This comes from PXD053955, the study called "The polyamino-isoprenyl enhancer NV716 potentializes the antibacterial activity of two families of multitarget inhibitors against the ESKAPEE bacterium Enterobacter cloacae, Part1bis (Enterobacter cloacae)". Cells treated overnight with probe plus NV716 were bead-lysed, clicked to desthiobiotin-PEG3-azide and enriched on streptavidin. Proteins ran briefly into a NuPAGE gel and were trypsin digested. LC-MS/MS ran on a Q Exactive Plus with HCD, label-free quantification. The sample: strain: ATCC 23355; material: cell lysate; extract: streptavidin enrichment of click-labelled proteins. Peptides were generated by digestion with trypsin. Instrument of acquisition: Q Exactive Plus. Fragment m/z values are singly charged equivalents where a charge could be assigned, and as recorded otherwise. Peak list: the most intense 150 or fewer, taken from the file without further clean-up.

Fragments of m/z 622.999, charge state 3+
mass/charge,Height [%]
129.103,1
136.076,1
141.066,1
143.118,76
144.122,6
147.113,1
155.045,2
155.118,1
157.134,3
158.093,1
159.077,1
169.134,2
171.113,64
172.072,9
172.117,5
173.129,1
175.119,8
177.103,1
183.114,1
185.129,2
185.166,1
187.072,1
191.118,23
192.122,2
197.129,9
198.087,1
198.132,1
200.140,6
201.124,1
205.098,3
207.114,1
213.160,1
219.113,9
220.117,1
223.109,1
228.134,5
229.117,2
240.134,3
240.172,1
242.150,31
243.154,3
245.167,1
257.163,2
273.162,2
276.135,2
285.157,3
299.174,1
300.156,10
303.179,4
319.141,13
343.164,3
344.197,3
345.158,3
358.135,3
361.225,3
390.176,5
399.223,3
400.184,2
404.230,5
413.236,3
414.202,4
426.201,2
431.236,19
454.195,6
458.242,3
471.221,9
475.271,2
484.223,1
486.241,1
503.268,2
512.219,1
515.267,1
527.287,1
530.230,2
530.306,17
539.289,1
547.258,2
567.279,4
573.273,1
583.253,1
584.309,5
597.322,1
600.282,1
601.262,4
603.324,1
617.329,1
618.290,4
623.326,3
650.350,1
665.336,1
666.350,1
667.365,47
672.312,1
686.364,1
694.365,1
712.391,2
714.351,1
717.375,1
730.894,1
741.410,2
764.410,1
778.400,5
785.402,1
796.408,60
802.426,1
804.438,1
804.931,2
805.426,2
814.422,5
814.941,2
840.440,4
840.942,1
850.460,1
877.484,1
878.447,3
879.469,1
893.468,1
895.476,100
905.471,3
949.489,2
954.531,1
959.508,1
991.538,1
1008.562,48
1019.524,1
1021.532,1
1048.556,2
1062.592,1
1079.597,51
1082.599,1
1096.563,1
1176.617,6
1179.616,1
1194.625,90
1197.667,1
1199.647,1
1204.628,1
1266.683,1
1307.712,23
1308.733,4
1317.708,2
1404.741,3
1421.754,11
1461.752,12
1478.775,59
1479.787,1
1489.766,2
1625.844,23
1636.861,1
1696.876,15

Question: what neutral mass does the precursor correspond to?
In daltons, 1865.975, from (m/z − 1.00728) × 3.

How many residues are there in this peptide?
Residues: 17.

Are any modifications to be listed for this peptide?
No modifications to list.

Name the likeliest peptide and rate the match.
GLAFGNIDAIVEHVQQR
How sure: secure, 99%

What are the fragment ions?
143.118 is a2, 144.122 is a2 M+1, 157.134 is internal LA-28, 158.093 is y1-17, 159.077 is internal DA-28, 171.113 is b2, 172.072 is internal GN, 172.117 is b2 M+1, 175.119 is y1, 177.103 is internal FG-28, 185.129 is internal LA, 185.166 is internal IV-28, 187.072 is internal DA, 191.118 is internal AF-28, 192.122 is internal AF-28 M+1, 200.140 is internal NI-28, 201.124 is internal ID-28, 205.098 is internal FG, 213.160 is internal IV, 219.113 is internal AF, 220.117 is internal AF M+1, 228.134 is internal NI, 229.117 is internal ID, 242.150 is b3, 243.154 is b3 M+1, 276.135 is internal AFG, 285.157 is internal GNI, 300.156 is internal IDA, 303.179 is y2, 319.141 is internal FGN, 343.164 is internal NID, 390.176 is internal AFGN, 399.223 is internal DAIV, 400.184 is internal GNID, 413.236 is internal IDAI, 414.202 is internal NIDA, 431.236 is y3, 530.306 is y4, 617.329 is precursor-17^3, 667.365 is y5, 778.400 is y6-18, 796.408 is y6, 878.447 is y7-17, 895.476 is y7, 991.538 is y8-17, 1008.562 is y8, 1079.597 is y9, 1176.617 is y10-18, 1194.625 is y10, 1307.712 is y11, 1308.733 is y11 M+1, 1421.754 is y12, 1461.752 is y13-17, 1478.775 is y13, 1479.787 is y13 M+1, 1625.844 is y14, 1696.876 is y15